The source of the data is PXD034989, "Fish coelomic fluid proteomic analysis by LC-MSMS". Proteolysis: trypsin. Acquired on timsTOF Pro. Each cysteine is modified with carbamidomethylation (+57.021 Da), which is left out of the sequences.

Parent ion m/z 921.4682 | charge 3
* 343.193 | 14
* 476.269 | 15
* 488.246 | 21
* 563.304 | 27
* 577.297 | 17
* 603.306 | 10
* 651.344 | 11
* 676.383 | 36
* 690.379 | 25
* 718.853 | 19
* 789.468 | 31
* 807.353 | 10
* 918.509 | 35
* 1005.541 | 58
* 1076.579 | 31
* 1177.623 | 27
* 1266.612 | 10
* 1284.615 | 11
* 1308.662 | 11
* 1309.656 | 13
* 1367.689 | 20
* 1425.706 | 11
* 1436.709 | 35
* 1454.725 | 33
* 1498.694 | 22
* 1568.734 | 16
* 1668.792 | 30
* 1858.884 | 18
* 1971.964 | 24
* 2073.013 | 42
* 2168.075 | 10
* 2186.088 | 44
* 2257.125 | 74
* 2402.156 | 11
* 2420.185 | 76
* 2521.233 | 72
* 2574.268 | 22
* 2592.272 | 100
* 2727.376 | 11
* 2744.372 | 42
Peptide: AVATYALTLHDPNSMTASELLSSLEK
Estimated confidence: near certain
Could also be: none
Precursor mass error: -0.6 ppm
Matched intensity: 87%
Bonds covered: 18 of 25
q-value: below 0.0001
Protein: Complement component 5 (c5, A0A8C9XJE4)
Position in protein: 1204-1229
Stretches of unproven order: A1-V2, H10-N13, S23-K26
Fragment matches:
ion	m/z
b(4)	343.193
y(4)	476.269
b(5)-H2O	488.246
y(5)	563.304
b(6)	577.297
y(6)	676.383
b(7)	690.379
b(14)-H2O++	718.853
y(7)	789.468
y(8)	918.509
y(9)	1005.541
y(10)	1076.579
y(11)	1177.623
y(12)	1308.662
y(12) 13C	1309.656
b(13)	1367.689
b(14)-H2O	1436.709
b(14)	1454.725
b(15)-NH3	1568.734
b(16)-H2O	1668.792
y(17)	1858.884
y(18)	1971.964
y(19)	2073.013
y(20)-H2O	2168.075
y(20)	2186.088
y(21)	2257.125
y(22)	2420.185
y(23)	2521.233
y(24)-H2O	2574.268
y(24)	2592.272